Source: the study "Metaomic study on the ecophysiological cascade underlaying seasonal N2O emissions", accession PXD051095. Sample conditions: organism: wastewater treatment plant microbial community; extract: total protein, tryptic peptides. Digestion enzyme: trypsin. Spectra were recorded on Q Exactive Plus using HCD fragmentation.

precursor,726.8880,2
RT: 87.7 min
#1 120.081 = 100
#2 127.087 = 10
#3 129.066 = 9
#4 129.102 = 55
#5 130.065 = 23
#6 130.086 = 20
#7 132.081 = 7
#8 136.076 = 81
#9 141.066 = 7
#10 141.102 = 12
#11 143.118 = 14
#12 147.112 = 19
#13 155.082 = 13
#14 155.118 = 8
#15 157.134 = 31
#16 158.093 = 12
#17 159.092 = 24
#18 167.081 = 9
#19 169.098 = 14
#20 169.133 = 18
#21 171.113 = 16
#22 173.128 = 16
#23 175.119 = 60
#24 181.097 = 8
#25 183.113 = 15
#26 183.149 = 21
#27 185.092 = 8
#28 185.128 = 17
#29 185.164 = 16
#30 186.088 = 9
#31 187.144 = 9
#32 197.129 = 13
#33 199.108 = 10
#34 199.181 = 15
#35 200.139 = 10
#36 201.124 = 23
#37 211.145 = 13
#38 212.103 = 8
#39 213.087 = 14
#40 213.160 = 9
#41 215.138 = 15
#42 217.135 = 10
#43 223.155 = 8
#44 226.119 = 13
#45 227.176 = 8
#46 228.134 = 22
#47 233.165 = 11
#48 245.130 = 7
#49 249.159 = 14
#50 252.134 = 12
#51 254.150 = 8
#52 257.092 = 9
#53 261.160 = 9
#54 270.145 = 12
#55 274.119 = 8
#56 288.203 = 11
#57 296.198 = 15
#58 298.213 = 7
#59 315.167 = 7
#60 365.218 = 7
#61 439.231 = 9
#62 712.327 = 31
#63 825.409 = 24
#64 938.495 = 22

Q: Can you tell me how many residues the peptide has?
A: Residues: 14.

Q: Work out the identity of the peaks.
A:
ion	m/z
y1	175.119
y3	439.231
y6	712.327
y7	825.409
y8	938.495
b3	228.134
b4	315.167
y1-NH3	158.093
a3	200.139
immonium Y	136.076

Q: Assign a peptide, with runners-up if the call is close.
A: GGLSSLLLGSETYR
Reliability: high, 99%